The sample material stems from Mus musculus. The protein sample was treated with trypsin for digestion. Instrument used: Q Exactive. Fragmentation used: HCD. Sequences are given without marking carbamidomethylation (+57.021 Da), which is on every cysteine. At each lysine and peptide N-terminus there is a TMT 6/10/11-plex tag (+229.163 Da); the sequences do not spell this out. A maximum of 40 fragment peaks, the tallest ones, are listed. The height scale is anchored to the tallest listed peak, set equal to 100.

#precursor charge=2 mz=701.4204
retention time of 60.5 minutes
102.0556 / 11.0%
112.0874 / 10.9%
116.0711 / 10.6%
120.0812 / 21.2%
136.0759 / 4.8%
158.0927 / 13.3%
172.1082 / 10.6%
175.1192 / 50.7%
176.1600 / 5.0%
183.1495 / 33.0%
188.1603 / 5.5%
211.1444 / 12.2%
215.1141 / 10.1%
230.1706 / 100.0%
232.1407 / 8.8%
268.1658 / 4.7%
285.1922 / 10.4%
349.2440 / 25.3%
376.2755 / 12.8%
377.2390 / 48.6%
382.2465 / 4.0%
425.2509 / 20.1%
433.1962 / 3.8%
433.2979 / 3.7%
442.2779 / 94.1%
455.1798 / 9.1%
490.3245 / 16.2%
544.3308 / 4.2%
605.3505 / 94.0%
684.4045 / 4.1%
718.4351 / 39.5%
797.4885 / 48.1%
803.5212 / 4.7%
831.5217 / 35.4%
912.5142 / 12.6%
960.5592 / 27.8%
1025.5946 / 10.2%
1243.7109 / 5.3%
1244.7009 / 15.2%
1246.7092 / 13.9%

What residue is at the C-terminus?
R, that is, arginine.

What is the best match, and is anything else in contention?
FLDLLEPLGR - firm, 99%

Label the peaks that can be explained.
102.06 → imm. E
112.09 → imm. R-NH3
120.08 → imm. F
158.09 → y1-NH3
175.12 → y1
183.15 → int(PL-CO)
211.14 → int(PL)
215.11 → y2-NH3
230.17 → whole tag
232.14 → y2
268.17 → int(PLG)
349.24 → a1
377.24 → b1
425.25 → y4-NH3
442.28 → y4
490.32 → b2
605.35 → b3
684.40 → y6
718.44 → b4
797.49 → y7
803.52 → a5
831.52 → b5
912.51 → y8
960.56 → b6
1025.59 → y9

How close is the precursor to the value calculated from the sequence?
Calculation gives m/z 701.4188, hence an error of +2.3 ppm.

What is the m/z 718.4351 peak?
The ion b4 gives the peak at m/z 718.4351; it corresponds to the first 4 residues (FLDL), charge 1+.